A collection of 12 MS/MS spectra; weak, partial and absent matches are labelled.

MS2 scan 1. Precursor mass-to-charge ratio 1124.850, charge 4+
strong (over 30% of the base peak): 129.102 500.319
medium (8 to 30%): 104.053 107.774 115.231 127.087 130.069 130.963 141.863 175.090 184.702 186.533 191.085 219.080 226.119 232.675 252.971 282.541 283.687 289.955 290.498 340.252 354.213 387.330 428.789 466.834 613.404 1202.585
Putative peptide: no confident match

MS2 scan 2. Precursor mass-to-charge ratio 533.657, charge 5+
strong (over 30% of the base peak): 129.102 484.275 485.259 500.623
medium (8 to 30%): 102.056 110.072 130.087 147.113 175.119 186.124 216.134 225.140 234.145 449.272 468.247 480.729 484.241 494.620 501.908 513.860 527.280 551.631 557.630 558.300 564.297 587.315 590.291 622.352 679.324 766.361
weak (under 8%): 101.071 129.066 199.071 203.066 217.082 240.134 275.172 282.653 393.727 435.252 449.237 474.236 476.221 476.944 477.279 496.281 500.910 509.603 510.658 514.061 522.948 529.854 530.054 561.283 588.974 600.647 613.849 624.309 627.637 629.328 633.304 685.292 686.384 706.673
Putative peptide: no confident match

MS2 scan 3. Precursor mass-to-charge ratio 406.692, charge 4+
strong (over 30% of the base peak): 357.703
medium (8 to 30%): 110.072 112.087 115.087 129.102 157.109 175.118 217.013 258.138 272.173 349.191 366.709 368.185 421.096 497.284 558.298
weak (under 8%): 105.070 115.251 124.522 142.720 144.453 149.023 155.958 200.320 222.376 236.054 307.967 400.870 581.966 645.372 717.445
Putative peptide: no peptide assigned

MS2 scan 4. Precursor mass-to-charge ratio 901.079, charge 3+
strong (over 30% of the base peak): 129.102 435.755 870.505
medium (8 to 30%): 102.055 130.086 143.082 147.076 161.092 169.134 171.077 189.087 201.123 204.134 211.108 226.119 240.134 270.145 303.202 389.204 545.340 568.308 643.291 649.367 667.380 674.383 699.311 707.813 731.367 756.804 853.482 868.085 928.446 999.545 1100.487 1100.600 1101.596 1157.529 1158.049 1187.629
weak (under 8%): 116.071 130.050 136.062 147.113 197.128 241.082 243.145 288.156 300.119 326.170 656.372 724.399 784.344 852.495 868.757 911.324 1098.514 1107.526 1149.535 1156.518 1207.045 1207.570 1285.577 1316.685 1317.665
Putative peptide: no reliable match

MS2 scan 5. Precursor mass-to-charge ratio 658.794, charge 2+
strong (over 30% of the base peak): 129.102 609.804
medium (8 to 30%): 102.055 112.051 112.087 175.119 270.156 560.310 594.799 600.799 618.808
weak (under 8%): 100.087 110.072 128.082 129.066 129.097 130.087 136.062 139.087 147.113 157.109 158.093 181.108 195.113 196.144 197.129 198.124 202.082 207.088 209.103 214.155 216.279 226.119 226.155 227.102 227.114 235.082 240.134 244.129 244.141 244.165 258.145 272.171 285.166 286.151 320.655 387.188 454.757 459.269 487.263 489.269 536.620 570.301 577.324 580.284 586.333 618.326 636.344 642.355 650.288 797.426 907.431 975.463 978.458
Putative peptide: none found

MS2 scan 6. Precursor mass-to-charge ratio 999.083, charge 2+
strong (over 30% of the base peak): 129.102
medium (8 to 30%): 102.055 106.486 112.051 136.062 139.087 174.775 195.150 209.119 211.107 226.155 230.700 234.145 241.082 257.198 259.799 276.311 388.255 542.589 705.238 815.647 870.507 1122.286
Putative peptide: unknown

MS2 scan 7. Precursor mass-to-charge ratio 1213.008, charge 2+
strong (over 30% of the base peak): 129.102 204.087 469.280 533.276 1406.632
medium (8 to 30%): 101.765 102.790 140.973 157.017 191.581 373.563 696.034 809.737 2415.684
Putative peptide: unknown

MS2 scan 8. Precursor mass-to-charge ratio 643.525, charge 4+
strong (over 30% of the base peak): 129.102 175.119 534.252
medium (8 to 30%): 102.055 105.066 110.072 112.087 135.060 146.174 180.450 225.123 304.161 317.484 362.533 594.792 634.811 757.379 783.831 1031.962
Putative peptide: none found

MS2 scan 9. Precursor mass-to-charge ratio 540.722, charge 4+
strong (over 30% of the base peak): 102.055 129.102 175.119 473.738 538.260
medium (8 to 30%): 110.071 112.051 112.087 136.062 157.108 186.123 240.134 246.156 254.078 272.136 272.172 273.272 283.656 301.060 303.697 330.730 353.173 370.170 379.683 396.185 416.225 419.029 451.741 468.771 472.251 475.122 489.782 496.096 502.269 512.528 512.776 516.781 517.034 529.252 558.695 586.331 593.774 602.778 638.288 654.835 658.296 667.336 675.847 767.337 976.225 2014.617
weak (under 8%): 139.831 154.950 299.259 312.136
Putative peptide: unidentified

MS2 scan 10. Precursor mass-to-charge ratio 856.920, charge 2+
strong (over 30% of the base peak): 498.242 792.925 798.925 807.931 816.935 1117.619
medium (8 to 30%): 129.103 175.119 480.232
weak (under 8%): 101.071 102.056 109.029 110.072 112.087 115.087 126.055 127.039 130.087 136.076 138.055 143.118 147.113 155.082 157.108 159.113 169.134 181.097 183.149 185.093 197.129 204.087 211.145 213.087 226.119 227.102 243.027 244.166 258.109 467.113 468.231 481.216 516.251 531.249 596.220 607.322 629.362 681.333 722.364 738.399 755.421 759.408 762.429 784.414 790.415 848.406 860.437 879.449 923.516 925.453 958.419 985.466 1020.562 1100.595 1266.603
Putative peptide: unassigned

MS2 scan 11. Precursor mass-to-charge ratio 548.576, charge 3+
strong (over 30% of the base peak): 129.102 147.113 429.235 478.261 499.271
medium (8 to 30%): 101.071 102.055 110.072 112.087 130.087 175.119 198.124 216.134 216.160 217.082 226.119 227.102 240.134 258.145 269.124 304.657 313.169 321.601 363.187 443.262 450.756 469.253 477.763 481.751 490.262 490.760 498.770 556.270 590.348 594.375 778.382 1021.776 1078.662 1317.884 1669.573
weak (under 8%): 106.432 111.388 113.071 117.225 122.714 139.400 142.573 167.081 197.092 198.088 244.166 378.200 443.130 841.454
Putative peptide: unassigned

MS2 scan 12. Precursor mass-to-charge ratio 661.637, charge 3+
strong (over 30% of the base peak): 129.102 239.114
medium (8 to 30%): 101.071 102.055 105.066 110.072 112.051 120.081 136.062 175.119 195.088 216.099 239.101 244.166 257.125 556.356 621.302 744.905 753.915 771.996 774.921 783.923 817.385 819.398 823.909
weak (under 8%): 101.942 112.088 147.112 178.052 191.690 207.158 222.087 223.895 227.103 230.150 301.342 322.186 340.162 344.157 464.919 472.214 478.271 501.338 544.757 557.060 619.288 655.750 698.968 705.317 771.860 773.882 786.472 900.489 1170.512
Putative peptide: no confident match

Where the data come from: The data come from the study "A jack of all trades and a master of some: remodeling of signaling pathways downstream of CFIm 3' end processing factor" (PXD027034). The sample under study is from Homo sapiens. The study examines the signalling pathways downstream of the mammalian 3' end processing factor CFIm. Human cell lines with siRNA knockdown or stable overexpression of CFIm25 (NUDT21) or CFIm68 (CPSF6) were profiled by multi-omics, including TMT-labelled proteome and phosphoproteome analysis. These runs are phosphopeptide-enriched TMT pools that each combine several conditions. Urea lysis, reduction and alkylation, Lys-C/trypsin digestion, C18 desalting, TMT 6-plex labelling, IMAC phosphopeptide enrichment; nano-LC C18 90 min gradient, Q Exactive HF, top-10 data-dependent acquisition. The mass spectrometer used for acquisition was Q Exactive HF.